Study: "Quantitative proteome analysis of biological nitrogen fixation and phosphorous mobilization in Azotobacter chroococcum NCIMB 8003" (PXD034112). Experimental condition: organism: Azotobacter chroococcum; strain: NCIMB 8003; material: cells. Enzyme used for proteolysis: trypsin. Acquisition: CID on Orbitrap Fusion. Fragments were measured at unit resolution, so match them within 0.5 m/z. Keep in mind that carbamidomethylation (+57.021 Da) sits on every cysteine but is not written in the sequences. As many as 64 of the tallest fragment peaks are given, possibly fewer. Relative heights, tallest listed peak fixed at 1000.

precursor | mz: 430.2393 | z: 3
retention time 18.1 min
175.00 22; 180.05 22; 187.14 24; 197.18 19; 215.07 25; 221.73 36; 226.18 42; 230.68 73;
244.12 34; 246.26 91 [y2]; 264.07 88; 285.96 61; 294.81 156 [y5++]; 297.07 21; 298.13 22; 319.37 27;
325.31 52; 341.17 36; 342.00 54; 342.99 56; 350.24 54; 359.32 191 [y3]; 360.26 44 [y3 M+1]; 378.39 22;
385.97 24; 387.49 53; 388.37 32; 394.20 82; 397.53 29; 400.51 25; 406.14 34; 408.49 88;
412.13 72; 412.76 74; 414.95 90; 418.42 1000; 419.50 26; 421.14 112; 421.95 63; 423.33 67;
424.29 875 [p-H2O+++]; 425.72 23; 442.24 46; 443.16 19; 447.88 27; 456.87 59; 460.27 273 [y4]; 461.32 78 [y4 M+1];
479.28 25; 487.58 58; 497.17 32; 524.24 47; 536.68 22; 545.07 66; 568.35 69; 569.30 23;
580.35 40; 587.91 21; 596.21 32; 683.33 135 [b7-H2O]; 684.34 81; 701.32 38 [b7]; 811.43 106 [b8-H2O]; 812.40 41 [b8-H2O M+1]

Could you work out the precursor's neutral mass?
1287.696 Da, from (m/z − 1.00728) × 3.

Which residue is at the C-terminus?
Arginine, symbol R.

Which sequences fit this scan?
1. EADKAADKTLAR | confident

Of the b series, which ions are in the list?
b7.

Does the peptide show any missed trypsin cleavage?
2, namely after K4 and K8.